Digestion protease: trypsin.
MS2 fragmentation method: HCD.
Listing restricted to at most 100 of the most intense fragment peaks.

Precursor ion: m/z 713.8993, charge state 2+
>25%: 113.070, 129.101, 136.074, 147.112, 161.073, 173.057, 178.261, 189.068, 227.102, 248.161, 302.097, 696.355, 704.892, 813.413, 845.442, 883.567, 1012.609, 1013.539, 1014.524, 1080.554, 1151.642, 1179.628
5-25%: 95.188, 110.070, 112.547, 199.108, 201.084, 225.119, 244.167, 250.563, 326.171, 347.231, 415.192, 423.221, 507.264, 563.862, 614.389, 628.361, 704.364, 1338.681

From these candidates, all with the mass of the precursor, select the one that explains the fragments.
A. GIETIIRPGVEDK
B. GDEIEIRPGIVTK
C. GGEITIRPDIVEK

B, GDEIEIRPGIVTK. Series b and y, matched ions: 1 for A, 11 for B and 2 for C.

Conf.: high
Explained peaks: 1012.609 y9+ | 248.161 y2+ | 147.112 y1+ | 302.097 b3+ | 1179.628 b11+ | 813.413 b7+ | 129.101 y1-H2O+ | 883.567 y8+ | 173.057 b2+ | 704.892 parent-H2O++ | 1080.554 b10+ | 1151.642 a11+ | 614.389 y6+ | 347.231 y3+